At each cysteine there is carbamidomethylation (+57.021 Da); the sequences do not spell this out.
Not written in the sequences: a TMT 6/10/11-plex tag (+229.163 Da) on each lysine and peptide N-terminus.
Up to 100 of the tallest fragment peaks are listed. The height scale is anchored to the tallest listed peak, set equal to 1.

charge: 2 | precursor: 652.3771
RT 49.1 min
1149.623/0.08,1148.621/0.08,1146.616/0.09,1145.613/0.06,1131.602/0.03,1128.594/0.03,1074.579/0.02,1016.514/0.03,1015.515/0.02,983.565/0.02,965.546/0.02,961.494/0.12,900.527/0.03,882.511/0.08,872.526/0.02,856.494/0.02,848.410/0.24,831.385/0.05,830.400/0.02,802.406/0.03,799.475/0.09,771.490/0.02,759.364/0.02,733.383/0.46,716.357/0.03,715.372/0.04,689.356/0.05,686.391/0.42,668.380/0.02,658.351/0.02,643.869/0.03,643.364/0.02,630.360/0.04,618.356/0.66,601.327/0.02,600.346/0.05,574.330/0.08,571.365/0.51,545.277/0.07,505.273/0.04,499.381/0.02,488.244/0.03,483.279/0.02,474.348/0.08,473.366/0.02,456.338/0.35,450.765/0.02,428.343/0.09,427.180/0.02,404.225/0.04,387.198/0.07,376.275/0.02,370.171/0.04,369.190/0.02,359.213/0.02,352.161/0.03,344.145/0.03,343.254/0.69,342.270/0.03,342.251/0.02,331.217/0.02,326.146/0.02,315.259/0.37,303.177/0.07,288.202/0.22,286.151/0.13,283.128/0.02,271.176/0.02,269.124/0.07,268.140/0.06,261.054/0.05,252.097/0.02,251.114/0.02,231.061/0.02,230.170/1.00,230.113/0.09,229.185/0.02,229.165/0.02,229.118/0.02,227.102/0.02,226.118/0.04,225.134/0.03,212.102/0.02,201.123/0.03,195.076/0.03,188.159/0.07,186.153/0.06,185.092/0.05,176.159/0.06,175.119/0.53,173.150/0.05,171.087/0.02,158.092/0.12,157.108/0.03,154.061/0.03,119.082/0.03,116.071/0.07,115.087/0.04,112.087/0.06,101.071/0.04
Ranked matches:
  LIN[Deamidated]DLTTQR [99%]
Mods: deamidation on N3; Molecular formula: C53[13C]4H99N14[15N]O19; Theoretical neutral mass: 1302.7346 Da; Share of listed intensity explained: 75%; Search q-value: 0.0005; Protein's organism: Mus musculus; Order taken from the database: none
Marked peaks: imm. Q at 101.071; imm. R-NH3 at 112.087; y1-H2O at 157.108; y1-NH3 at 158.092; y1 at 175.119; int IN[Deamidated]-CO at 201.123; int TQ-H2O at 212.102; int IN[Deamidated] at 229.118; int TQ at 230.113; cleaved tag at 230.170; int N[Deamidated]D at 231.061; y2-NH3 at 286.151; y2 at 303.177; a1 at 315.259; b1 at 343.254; int IN[Deamidated]D at 344.145; y3-NH3 at 387.198; y3 at 404.225; a2 at 428.343; b2 at 456.338; y4-NH3 at 488.244; y4 at 505.273; b3 at 571.365; y5-H2O at 600.346; y5-NH3 at 601.327; y5 at 618.356; parent-H2O^2 at 643.364; parent-H2O^2+i at 643.869; b4-H2O at 668.380; b4 at 686.391; y6-H2O at 715.372; y6-NH3 at 716.357; y6 at 733.383; b5 at 799.475; y7-H2O at 830.400; y7-NH3 at 831.385; y7 at 848.410; a6 at 872.526; b6-H2O at 882.511; b6 at 900.527; y8 at 961.494; b7-H2O at 983.565

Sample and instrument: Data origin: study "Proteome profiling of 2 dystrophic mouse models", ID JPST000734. The analysed material came from Mus musculus. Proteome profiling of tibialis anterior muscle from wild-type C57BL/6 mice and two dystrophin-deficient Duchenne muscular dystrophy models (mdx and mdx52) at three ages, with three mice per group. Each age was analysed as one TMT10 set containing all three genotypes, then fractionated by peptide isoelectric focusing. Proteolysis was carried out with trypsin. Data were collected with HCD fragmentation on Q Exactive.